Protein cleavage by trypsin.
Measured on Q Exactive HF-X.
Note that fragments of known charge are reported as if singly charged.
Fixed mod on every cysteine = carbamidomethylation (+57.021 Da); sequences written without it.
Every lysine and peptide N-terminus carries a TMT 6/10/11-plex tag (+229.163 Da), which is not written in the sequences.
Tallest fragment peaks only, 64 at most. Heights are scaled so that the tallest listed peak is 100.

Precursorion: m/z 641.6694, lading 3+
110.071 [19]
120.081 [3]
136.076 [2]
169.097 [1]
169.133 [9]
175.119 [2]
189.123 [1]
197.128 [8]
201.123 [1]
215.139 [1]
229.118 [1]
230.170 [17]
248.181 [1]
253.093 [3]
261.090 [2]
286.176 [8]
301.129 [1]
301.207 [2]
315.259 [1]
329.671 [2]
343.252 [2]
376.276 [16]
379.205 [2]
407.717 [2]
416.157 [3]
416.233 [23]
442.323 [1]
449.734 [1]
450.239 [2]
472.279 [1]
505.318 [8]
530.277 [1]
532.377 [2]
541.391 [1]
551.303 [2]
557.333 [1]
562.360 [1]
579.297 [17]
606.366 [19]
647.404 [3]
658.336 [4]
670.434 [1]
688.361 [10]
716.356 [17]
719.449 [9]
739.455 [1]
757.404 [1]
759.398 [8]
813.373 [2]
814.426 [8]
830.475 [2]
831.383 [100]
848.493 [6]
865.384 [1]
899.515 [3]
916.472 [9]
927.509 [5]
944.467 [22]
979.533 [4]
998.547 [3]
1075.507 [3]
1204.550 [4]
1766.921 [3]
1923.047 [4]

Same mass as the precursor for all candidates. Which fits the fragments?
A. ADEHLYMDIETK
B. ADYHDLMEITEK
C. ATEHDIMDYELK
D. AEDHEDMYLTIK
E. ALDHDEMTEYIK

The answer is B.

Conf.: 99%
Identified fragments:
- b5, 831.383
- b2, 416.233
- b6, 944.467
- y3, 606.366
- imm(H), 110.071
- tag ion, 230.170
- b3, 579.297
- b4, 716.356
- y1, 376.276
- a4, 688.361
- a6, 916.472
- y4, 719.449
- int IT-H2O, 197.128
- y2, 505.318
- y5, 848.493
- b8, 1204.550
- y6, 979.533
- b7, 1075.507
- int DYH, 416.157
- int HD, 253.093
- imm(Y), 136.076
- y5-H2O, 830.475
- b1, 301.207
- a3, 551.303
- int ME, 261.090
- b5-H2O, 813.373
- int YH, 301.129
- int IT, 215.139
- int DL, 229.118
- int DL-CO, 201.123